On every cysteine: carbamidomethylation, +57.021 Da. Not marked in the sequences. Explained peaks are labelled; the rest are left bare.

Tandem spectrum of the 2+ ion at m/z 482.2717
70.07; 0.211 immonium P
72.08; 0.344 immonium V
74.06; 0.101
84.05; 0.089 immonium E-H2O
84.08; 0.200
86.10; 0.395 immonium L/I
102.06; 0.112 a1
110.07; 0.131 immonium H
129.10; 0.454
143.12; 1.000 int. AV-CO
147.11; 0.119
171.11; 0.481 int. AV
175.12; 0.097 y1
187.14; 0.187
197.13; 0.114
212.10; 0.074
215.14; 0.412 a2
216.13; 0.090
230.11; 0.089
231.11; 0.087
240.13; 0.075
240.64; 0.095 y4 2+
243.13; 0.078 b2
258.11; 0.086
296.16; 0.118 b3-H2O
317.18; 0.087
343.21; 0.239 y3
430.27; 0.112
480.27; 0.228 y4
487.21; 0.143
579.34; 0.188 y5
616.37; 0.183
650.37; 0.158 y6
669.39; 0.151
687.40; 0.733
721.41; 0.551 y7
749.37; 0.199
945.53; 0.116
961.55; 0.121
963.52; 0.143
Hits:
  EIAAVHPAR (firm)
Molecular formula: C42H70N14O12; Precursor error: -1.0 ppm; Source protein: Bifunctional protein GlmU (glmU, A0A2T4Y658); Protein positions: 211-219; Species: Enterobacter cloacae; Observed mass: 962.529 Da; Residues whose order the peaks leave open: E1-I2, P7-A8

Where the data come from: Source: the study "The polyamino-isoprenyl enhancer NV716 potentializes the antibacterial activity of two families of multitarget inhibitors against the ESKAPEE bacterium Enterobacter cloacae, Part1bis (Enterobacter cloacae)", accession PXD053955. Organism: Enterobacter cloacae. The sample: strain: ATCC 23355; material: cell lysate; extract: streptavidin enrichment of click-labelled proteins. Peptides were generated by digestion with trypsin. The measurements were made on Q Exactive Plus. Charge deconvolution was applied to those fragments whose charge was readable.